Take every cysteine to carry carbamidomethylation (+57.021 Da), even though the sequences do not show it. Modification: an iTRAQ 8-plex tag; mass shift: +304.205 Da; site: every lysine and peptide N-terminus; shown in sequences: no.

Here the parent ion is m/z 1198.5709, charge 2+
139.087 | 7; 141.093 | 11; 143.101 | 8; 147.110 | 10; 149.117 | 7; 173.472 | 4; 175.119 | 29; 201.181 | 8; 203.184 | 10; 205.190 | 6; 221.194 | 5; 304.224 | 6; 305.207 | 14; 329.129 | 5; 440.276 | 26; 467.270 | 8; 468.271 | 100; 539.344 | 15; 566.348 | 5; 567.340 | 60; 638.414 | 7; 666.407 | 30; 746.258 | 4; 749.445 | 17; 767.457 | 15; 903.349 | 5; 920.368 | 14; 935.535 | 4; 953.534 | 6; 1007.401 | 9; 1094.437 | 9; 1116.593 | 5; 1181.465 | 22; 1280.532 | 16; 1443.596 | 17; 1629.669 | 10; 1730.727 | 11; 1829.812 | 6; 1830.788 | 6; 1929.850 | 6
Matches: {"YVVTWYVSSSPCAACADR": 0.99}
Chemical formula: C98[13C]7H158N27[15N]O32S2
Backbone bonds with an ion: 11 of 17
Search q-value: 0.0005
Neutral mass: 2395.127 Da
Order not shown by the fragments: P11-D17
Peak labels: 175.119 y1 | 329.129 internal-PCA | 440.276 a1 | 468.271 b1 | 539.344 a2 | 567.340 b2 | 638.414 a3 | 666.407 b3 | 749.445 b4-H2O | 767.457 b4 | 903.349 y8-NH3 | 920.368 y8 | 935.535 b5-H2O | 953.534 b5 | 1007.401 y9 | 1094.437 y10 | 1116.593 b6 | 1181.465 y11 | 1280.532 y12 | 1443.596 y13 | 1629.669 y14 | 1730.727 y15 | 1829.812 y16

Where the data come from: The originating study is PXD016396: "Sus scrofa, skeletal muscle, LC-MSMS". The sample is from Sus scrofa domesticus. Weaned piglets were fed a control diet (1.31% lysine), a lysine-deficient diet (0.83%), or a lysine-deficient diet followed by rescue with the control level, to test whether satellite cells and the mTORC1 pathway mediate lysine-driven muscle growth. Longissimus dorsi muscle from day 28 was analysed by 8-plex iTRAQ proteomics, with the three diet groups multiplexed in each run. Sample details: run type: fraction series; strain: Duroc x Landrace x Large White crossbred; material: longissimus dorsi skeletal muscle; multiplexed diets: control (1.31% lysine), lysine deficiency (0.83% lysine), lysine rescue, pooled reference; fraction: 10. Proteins were proteolysed with trypsin. Instrument: Orbitrap Fusion; fragmentation: HCD.